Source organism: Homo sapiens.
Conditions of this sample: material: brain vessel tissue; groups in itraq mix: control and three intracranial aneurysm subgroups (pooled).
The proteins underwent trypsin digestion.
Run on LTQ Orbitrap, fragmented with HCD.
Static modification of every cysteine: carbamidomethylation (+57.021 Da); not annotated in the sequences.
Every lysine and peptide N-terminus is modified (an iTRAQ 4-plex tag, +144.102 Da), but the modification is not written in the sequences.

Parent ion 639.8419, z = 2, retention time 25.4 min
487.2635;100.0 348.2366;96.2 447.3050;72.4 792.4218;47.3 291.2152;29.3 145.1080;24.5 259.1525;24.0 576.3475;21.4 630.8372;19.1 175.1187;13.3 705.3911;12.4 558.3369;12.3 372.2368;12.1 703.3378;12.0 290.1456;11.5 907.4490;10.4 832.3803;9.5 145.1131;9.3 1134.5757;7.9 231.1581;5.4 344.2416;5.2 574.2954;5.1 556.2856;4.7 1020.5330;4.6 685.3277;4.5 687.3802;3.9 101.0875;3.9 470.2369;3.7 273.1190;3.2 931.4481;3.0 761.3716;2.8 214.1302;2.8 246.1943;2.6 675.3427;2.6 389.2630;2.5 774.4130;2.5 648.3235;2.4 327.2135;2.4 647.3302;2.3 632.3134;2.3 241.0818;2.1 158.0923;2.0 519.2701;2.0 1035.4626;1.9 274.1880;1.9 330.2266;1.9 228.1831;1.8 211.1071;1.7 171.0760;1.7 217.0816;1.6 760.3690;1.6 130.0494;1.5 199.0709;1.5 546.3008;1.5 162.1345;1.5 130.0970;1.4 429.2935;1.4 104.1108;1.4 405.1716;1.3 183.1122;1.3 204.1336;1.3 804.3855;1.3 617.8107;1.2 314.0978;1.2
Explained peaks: 291.2152 y1 +K, 348.2366 y2 +G, 447.3050 y3 +V, 576.3475 y4 +E, 705.3911 y5 +E, 792.4218 y6 +S, 907.4490 y7 +D, 1020.5330 y8 +I, 259.1525 b1 +N, 372.2368 b2 +I, 487.2635 b3 +D, 574.2954 b4 +S, 703.3378 b5 +E, 832.3803 b6 +E, 931.4481 b7 +V, 274.1880 y1-NH3, 330.2266 y2-H2O, 429.2935 y3-H2O, 558.3369 y4-H2O, 687.3802 y5-H2O, 774.4130 y6-H2O, 470.2369 b3-NH3, 556.2856 b4-H2O, 685.3277 b5-H2O, 231.1581 a1, 344.2416 a2, 546.3008 a4, 675.3427 a5, 804.3855 a6, 630.8372 precursor-H2O 2+, 199.0709 int(SE-H2O), 217.0816 int(SE), 145.1080 cleaved tag
Likeliest peptide: NIDSEEVGK
Estimated probability: 0.99
Elemental formula: C48[13C]6H91N13[15N]2O20 | Monoisotopic mass: 1277.6707 Da | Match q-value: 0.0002 | Source protein: Collagen alpha-3(VI) chain (COL6A3, P12111) | Precursor neutral mass: 1277.669 Da | Residues the ladder does not order: none